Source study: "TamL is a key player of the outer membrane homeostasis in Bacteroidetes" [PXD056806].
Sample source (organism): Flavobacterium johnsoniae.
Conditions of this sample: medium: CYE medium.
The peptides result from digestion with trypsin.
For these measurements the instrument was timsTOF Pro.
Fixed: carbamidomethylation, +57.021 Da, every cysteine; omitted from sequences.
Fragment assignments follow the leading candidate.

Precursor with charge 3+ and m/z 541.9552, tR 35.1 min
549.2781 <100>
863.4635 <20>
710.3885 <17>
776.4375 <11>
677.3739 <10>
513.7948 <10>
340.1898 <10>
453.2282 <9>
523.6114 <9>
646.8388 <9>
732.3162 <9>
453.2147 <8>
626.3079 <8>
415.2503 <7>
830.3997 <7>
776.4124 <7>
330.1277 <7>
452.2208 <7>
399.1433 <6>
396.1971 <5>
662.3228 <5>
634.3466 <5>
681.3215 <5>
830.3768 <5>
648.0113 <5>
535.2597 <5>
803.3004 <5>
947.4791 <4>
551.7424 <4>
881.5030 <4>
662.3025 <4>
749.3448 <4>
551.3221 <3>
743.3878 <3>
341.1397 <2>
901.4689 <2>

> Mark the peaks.
330.1277 [internal DDV] | 452.2208 [y4] | 549.2781 [y5] | 662.3228 [b6] | 677.3739 [y6] | 710.3885 [y13++] | 776.4375 [y7] | 830.3997 [b8-H2O] | 863.4635 [y8] | 947.4791 [b9]

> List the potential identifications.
{"GFKDDVVSVKPGYGR": "99%"}

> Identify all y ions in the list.
y4, y5, y6, y7, y8 and y13.

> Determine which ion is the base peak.
The ion observed at m/z 549.2781 is y5. It represents the last 5 residues (PGYGR), charge 1+.